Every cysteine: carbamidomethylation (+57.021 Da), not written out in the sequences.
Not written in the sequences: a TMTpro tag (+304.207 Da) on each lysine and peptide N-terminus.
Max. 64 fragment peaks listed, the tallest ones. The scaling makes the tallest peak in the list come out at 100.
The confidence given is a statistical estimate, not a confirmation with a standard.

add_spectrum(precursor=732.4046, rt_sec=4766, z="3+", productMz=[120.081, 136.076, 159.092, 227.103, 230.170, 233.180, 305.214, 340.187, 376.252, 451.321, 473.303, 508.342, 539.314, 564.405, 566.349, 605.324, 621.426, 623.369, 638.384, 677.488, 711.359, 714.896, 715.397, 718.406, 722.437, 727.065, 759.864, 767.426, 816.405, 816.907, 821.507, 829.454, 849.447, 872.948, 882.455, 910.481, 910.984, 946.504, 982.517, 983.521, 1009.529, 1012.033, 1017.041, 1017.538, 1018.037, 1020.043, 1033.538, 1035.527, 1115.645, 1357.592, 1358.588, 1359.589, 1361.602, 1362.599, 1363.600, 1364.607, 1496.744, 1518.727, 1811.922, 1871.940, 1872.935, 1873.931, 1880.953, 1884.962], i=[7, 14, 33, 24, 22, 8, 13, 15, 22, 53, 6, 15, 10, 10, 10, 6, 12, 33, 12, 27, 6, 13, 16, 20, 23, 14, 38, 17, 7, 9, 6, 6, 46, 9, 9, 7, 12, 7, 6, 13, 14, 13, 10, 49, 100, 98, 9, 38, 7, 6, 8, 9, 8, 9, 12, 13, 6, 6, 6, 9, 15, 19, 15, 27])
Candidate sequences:
1. NEGLMWPELVVGDK | 0.99
Chemical formula: C87[13C]14H161N19[15N]4O28S | Calculated monoisotopic mass: 2194.1953 Da | Intensity explained: 26% | Backbone bonds with an ion: 9 of 13 | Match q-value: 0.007 | Protein: NudC domain-containing protein 1 (Nudcd1, Q6PIP5) | Residues: 351-364 | Protein's organism: Mus musculus
Interpreted peaks: immonium W (159.092); whole tag (305.214); internal PEL (340.187); y1+ (451.321); y2+ (566.349); b3+ (605.324); y3+ (623.369); b4+ (718.406); y4+ (722.437); y5+ (821.507); b5+ (849.447); b6+ (1035.527)

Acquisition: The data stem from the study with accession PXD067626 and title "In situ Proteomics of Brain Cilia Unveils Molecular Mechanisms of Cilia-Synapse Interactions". The sample material stems from Mus musculus. Conditions of this sample: extract: streptavidin-enriched biotinylated proteins; fraction: fraction 6. Protease used: trypsin. Fragmentation: HCD.